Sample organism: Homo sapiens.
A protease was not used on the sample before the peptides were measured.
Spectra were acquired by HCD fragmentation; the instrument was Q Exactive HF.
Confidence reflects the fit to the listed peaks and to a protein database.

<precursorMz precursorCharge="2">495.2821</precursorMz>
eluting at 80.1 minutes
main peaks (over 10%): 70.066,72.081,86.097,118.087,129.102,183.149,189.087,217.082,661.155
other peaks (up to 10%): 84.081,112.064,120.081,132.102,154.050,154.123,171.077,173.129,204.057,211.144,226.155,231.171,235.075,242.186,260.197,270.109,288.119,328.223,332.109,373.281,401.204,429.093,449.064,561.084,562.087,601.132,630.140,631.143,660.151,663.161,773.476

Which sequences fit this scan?
SEDTAILKL
Match confidence: probable
Alternatives: TDITDAIKL, outside chance
Another sequence also explains some of the peaks.

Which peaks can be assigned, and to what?
m/z 84.081: K-NH3 immonium
m/z 86.097: L/I immonium
m/z 132.102: y1
m/z 189.087: a2
m/z 217.082: b2
m/z 242.186: y2-H2O
m/z 260.197: y2
m/z 332.109: b3
m/z 373.281: y3
m/z 773.476: y7

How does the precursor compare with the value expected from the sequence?
Against the calculated m/z of 495.2793, the error is +5.6 ppm.

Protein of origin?
Dyslexia-associated protein KIAA0319-like protein (KIAA0319L, Q8IZA0), residues 457 to 465.

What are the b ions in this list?
b2 and b3.